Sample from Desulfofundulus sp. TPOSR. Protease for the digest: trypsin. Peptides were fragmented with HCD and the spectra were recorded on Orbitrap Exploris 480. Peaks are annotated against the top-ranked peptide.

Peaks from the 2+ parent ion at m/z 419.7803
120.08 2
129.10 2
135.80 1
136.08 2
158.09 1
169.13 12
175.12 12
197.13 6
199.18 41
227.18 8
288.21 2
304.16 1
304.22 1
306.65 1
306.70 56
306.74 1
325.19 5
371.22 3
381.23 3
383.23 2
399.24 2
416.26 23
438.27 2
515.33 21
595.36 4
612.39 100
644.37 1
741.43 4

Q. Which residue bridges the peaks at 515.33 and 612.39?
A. Gap of 97.06 observed, consistent with residue mass 97.05 for proline (P).

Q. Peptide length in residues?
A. A total of 7 residues.

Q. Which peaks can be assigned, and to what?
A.
175.12	y1
288.21	y2
416.26	y3
515.33	y4
612.39	y5
306.70	y5++
227.18	b2
158.09	y1-NH3
399.24	y3-NH3
595.36	y5-NH3
199.18	a2
169.13	PV-CO internal
197.13	PV internal
325.19	PVQ internal
438.27	IPVQ internal

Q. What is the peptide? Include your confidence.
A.
1. LIPVQIR, probability 0.99